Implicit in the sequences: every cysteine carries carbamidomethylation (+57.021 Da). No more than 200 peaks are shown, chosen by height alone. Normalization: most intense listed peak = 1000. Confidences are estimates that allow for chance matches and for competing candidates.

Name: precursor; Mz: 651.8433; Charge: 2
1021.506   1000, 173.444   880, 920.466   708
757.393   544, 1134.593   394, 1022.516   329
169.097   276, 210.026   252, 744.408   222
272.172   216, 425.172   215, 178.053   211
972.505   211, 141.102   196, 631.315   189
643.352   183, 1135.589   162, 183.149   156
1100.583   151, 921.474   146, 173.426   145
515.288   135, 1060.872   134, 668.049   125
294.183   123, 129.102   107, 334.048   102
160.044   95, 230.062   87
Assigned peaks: a2 141.102 | b2 169.097 | y2 272.172 | y5 515.288 | y6 643.352 | y7 757.393 | y8 920.466 | y8+i 921.474 | y9 1021.506 | y9+i 1022.516 | y10 1134.593 | y10+i 1135.589
Possible identities:
1) APLTYNQGSVPR - confident, 99%
Modifications: none
Molecular formula: C57H91N17O18
Precursor mass error: -0.6 ppm
Matched intensity: 56%
Bonds covered: 7 of 11
Species: Mus musculus
Neutral mass: 1301.672 Da
Order not shown by the fragments: A1-P2, G8-V10, P11-R12

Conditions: Taxon: Mus musculus. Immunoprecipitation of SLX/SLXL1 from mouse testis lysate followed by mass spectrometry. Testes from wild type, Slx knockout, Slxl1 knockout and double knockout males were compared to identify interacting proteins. The sample: material: testis lysate; treatment: SLX/SLXL1 antibody immunoprecipitation. The digest was prepared with trypsin. Fragmentation was carried out by HCD.